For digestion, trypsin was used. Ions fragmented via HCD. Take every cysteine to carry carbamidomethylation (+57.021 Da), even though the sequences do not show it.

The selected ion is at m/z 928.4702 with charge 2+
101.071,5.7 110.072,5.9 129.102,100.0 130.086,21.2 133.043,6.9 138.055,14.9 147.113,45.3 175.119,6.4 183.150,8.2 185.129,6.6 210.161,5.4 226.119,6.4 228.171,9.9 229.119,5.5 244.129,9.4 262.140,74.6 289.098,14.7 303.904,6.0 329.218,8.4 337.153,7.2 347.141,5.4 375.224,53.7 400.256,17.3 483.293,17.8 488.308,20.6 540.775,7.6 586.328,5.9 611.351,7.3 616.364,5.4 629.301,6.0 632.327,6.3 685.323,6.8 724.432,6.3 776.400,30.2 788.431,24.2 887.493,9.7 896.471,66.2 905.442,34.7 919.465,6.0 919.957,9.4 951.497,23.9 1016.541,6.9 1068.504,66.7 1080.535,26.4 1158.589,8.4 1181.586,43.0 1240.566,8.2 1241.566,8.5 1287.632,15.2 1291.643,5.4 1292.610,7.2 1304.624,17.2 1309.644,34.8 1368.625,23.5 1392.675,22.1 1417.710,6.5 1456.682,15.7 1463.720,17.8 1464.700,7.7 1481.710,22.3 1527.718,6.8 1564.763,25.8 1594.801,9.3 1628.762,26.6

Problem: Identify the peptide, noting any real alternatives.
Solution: KVTAM[Oxidation]QLYECQLIDK
Confidence: confident, 99%

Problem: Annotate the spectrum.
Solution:
immonium Q: 101.071
y1-H2O: 129.102
y1-NH3: 130.086
immonium C(cam): 133.043
y1: 147.113
b2-H2O: 210.161
b2: 228.171
ID internal: 229.119
y2-H2O: 244.129
y2: 262.140
CQ internal: 289.098
b3: 329.218
AM[Oxidation]Q internal: 347.141
y3: 375.224
b4: 400.256
b5-CH4SO: 483.293
y4: 488.308
b9 2+: 540.775
b6-CH4SO: 611.351
y5: 616.364
b7-CH4SO: 724.432
y6: 776.400
b7: 788.431
b8-CH4SO: 887.493
precursor-CH4SO 2+: 896.471
y7: 905.442
precursor-H2O 2+: 919.465
precursor-NH3 2+: 919.957
b8: 951.497
b9-CH4SO: 1016.541
y8: 1068.504
b9: 1080.535
y9: 1181.586
b10: 1240.566
b10 M+1: 1241.566
y10-H2O: 1291.643
y10-NH3: 1292.610
b11-CH4SO: 1304.624
y10: 1309.644
b11: 1368.625
y11-CH4SO: 1392.675
b12-CH4SO: 1417.710
y11: 1456.682
y12-CH4SO: 1463.720
b12-NH3: 1464.700
b12: 1481.710
y12: 1527.718
y13-CH4SO: 1564.763
b13: 1594.801
y13: 1628.762

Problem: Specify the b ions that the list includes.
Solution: b2, b3, b4, b7, b8, b9, b10, b11, b12 and b13.

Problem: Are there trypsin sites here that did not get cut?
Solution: 1, located after K1.

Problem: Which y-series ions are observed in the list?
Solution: y1, y2, y3, y4, y5, y6, y7, y8, y9, y10, y11, y12 and y13.